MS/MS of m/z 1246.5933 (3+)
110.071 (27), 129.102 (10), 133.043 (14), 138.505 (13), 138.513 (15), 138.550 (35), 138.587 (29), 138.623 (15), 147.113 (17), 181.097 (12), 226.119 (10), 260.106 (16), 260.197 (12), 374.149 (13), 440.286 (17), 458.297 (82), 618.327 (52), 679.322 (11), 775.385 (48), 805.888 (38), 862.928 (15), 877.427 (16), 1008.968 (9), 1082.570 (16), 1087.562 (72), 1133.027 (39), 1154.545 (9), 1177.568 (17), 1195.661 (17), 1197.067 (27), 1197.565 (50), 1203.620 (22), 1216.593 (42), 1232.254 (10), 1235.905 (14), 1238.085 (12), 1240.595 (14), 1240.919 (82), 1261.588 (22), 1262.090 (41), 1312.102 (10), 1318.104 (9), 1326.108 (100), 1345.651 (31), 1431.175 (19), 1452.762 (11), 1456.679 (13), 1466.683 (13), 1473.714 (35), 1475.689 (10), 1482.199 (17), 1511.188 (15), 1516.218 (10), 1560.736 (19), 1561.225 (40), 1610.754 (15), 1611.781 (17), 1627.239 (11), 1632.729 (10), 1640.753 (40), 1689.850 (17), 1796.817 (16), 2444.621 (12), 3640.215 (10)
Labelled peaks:
- 147.11: y1
- 260.20: y2
- 458.30: y4
- 618.33: y5
- 877.43: y7
- 1087.56: y9
- 1345.65: y11
- 1473.71: y12
- 1610.75: y13
- 805.89: y13^2
- 1482.20: y24^2
- 226.12: b2
- 775.39: b7
- 1082.57: b10
- 1195.66: b11
- 1133.03: b19^2
- 1197.07: b20^2
- 1261.59: b21^2
- 1326.11: b22^2
- 1431.18: b24^2
- 1511.19: b25^2
- 1560.74: b26^2
- 1640.75: b27^2
- 129.10: y1-H2O
- 440.29: y4-H2O
- 1456.68: y12-NH3
- 1240.60: p-H2O^3
- 1240.92: p-NH3^3
- 260.11: int. C(cam)V
- 110.07: imm. H
- 133.04: imm. C(cam)
- 1197.57: b20^2 M+1
- 1262.09: b21^2 M+1
- 1561.23: b26^2 M+1
Proposed sequence: PQGPQ(-nh3)QRPPLLQQC(cam)C(cam)NELHQEEPLC(cam)VC(cam)PTLK (0.35); or PQGPQQ(-nh3)RPPLLQQC(cam)C(cam)NELHQEEPLC(cam)VC(cam)PTLK (0.35); or other (0.30)
The fragments leave the site open.
Neutral mass: 3736.758 Da

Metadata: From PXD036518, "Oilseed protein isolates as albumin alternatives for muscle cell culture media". Sample conditions: organism: Brassica napus; material: rapeseed protein isolate; extract: alkaline extraction, acid precipitation, soluble at pH 7.2, ultrafiltration 3 kDa. The protease here was trypsin. Acquisition: HCD on Orbitrap Exploris 480.